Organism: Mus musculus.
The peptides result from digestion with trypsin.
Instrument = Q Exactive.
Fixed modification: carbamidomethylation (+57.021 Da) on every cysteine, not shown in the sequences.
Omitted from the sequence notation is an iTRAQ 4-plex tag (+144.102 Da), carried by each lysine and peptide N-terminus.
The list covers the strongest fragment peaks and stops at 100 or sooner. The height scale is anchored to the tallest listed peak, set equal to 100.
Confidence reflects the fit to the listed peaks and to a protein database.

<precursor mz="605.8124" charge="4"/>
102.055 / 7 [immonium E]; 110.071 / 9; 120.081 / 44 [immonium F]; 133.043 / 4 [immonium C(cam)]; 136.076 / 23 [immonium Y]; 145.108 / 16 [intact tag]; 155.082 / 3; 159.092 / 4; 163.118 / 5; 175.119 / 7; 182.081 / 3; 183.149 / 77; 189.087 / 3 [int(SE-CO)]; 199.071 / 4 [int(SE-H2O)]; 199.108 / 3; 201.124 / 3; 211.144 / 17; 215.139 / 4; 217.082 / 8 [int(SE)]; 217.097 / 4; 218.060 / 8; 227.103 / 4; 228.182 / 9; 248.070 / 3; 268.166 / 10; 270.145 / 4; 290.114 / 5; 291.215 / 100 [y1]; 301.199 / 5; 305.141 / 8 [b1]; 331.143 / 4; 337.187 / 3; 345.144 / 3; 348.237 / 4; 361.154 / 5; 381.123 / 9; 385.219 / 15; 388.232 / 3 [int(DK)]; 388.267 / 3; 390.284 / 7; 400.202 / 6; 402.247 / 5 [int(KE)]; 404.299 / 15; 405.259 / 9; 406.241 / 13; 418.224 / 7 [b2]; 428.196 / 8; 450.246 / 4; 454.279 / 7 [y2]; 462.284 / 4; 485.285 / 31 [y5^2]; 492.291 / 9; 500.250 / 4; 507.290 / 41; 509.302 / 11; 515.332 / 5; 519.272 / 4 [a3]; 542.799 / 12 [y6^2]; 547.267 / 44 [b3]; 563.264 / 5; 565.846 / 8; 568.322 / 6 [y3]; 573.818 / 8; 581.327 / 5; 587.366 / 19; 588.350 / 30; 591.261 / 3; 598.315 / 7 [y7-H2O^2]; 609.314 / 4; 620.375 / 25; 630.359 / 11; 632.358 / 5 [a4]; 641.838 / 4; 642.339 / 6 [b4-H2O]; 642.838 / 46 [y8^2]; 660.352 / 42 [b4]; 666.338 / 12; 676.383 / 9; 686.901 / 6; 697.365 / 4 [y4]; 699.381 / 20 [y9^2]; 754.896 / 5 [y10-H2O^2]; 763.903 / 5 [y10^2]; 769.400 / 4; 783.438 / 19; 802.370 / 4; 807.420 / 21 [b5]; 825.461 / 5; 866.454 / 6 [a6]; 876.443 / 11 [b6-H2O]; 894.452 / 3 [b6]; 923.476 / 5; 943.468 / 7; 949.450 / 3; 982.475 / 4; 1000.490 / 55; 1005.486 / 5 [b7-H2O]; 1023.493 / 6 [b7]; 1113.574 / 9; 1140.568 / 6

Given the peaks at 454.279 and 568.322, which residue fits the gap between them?
The spacing comes out at 114.043. That corresponds to asparagine (N), residue mass 114.043.

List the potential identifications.
CLELFSELAEDKENYK
Assignment confidence: 0.99

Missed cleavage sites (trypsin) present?
Missed sites: 1, after K12.

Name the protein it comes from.
Heat shock protein HSP 90-beta (Hsp90ab1, P11499), residues 412 to 427.

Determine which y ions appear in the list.
y1, y2, y3, y4, y5, y6, y8, y9 and y10.

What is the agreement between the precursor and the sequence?
Compared with the calculated m/z (605.8149), the error amounts to -4.2 ppm.